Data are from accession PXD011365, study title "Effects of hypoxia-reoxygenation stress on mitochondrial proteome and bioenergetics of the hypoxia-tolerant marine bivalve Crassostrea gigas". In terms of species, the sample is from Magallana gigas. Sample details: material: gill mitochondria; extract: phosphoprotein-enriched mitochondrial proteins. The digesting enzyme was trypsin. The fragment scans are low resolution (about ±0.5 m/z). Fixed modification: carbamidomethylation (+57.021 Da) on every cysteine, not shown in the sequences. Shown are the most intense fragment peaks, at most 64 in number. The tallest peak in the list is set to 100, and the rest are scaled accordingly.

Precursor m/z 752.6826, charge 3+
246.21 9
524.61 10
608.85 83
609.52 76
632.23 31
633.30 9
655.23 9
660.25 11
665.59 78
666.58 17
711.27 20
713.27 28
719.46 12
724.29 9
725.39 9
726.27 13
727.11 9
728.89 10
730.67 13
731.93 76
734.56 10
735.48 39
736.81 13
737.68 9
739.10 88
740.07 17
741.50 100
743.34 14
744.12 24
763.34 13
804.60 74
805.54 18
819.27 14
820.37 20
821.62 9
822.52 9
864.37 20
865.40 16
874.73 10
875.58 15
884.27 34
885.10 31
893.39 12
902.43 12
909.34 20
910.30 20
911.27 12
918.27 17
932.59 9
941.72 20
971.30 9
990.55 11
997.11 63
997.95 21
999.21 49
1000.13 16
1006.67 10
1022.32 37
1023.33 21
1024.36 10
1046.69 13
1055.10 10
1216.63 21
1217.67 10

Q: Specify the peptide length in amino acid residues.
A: It has 19 residues.

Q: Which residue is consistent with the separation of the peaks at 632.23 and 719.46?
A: The interval measures 87.23 and matches serine (S), residue mass 87.03.

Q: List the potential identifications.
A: QMDNCMFLPADITSEKEVK (firm, 99%)

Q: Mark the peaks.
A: 246.21 (y2); 524.61 (y9²⁺); 608.85 (y11²⁺); 632.23 (y5); 633.30 (y5 isotope); 665.59 (y12²⁺); 719.46 (y6); 739.10 (y13²⁺); 804.60 (y14²⁺); 820.37 (y7); 884.27 (y15²⁺); 909.34 (b7-H2O); 910.30 (b7-NH3); 911.27 (b7-NH3 isotope); 932.59 (b16-H2O²⁺ or y16-H2O²⁺); 941.72 (y16²⁺ or b16²⁺); 997.11 (b17-H2O²⁺); 999.21 (y17²⁺); 1022.32 (b8-H2O); 1216.63 (y11); 1217.67 (y11 isotope)

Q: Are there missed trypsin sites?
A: 1 found, after K16.

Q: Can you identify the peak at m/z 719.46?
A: m/z 719.46 = y6; the last 6 residues (SEKEVK), charge 1+.